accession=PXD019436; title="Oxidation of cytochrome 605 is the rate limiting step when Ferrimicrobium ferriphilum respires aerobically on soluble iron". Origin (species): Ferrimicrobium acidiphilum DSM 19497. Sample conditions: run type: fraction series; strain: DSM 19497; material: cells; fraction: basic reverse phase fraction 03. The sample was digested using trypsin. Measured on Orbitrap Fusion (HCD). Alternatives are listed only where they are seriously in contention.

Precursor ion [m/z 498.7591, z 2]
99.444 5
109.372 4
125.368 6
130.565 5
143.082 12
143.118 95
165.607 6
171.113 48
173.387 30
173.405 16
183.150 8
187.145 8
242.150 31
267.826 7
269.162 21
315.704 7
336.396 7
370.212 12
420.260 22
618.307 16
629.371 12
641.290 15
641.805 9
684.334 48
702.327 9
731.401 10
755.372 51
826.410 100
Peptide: GIAADQATHL (confidence 99%)
PTMs: none; Formula: C42H69N13O15; Theoretical neutral mass: 995.5036 Da; Precursor mass error: +0.0 ppm; Intensity explained: 68%; Source protein: Histidine--tRNA ligase (hisS, A0A0D8FTV4); Measured neutral mass: 995.504 Da; Cleavage: one end was not made by the enzyme
Peaks accounted for: 826.410 y8, 143.118 a2, 755.372 y7, 684.334 y6, 171.113 b2, 242.150 b3, 269.162 y2, 143.082 internal AA, 370.212 y3